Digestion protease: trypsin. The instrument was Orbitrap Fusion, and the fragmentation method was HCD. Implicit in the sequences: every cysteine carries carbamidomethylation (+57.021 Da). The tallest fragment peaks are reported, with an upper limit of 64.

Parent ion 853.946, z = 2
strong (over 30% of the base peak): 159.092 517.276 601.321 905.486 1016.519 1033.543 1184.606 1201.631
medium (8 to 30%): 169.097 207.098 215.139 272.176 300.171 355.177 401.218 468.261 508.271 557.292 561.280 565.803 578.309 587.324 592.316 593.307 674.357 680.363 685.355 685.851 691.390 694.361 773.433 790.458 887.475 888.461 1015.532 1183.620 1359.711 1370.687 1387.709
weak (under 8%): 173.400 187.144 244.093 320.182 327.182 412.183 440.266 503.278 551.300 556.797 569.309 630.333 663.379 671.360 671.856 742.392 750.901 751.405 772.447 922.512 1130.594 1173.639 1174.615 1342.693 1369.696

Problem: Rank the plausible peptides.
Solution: QALQHLVDQPAWITS (confidence 99%)

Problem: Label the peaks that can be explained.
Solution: 159.092: immonium W, 169.097: PA internal, 187.144: IT-CO internal, 207.098: y2, 215.139: IT internal, 244.093: DQ internal, 272.176: WI-CO internal, 300.171: WI internal, 320.182: y3, 355.177: PAW internal, 401.218: WIT internal, 412.183: DQPA internal, 468.261: PAWI internal, 508.271: b9-H2O^2, 517.276: b9^2, 556.797: b10-H2O^2, 557.292: b10-NH3^2, 561.280: b5-NH3, 565.803: b10^2, 569.309: PAWIT internal, 578.309: b5, 592.316: b11-H2O^2, 601.321: b11^2, 674.357: y6, 685.355: b12-H2O^2, 685.851: b12-NH3^2, 691.390: b6, 694.361: b12^2, 742.392: b13-NH3^2, 750.901: b13^2, 751.405: b13^2 iso1, 772.447: b7-H2O, 773.433: b7-NH3, 790.458: b7, 887.475: b8-H2O, 888.461: b8-NH3, 905.486: b8, 1015.532: b9-H2O, 1033.543: b9, 1130.594: b10, 1173.639: a11, 1183.620: b11-H2O, 1184.606: b11-NH3, 1201.631: b11, 1359.711: a12, 1369.696: b12-H2O, 1370.687: b12-NH3, 1387.709: b12

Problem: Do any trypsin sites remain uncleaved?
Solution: No missed sites.

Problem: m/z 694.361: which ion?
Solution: Assignment for m/z 694.361: b12^2, i.e. the first 12 residues (QALQHLVDQPAW), charge 2+.